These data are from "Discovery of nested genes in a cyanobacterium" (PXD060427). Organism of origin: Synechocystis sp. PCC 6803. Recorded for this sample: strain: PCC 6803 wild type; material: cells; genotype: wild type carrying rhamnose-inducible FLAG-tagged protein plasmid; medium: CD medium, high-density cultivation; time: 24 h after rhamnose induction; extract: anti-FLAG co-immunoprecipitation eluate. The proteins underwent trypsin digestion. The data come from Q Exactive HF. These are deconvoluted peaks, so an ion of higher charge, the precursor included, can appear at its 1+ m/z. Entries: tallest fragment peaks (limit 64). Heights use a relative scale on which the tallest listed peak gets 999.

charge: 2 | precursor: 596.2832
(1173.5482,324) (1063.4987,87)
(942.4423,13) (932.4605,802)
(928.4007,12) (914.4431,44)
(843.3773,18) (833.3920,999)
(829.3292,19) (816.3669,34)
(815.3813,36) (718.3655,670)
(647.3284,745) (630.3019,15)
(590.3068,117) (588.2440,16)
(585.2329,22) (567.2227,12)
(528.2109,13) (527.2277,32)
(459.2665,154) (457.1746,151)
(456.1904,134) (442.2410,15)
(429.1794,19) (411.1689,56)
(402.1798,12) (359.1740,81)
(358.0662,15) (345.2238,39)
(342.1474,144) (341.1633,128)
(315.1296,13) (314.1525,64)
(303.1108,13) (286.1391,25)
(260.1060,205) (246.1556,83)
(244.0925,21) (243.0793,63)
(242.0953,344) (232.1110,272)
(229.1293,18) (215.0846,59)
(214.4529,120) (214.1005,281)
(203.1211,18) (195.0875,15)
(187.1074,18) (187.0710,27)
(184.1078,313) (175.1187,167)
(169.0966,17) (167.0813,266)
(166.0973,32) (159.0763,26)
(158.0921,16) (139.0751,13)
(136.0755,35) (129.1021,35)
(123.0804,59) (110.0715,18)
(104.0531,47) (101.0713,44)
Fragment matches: 175.1187: y1+, 246.1556: y2+, 345.2238: y3+, 459.2665: y4+, 590.3068: y5+, 647.3284: y6+, 718.3655: y7+, 833.3920: y8+, 932.4605: y9+, 1063.4987: y10+, 260.1060: b2+, 359.1740: b3+, 158.0921: y1-NH3+, 229.1293: y2-NH3+, 442.2410: y4-NH3+, 630.3019: y6-NH3+, 815.3813: y8-H2O+, 816.3669: y8-NH3+, 914.4431: y9-H2O+, 242.0953: b2-H2O+, 243.0793: b2-NH3+, 341.1633: b3-H2O+, 342.1474: b3-NH3+, 456.1904: b4-H2O+, 457.1746: b4-NH3+, 527.2277: b5-H2O+, 528.2109: b5-NH3+, 585.2329: b6-NH3+, 829.3292: b8-H2O+, 928.4007: b9-H2O+, 101.0713: a1+, 232.1110: a2+, 159.0763: int DA-CO, 187.0710: int DA, 244.0925: int DAG, 286.1391: int VDA, 303.1108: int GMN, 402.1798: int GMNV, 104.0531: imm. M
Candidate: QMVDAGMNVAR, 0.99
Mods: none
Chemical formula: C47H82N16O16S2
Calculated mass: 1190.5536 Da
Precursor error: -1.5 ppm
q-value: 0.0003
Observed mass: 1190.552 Da
Order not shown by the fragments: none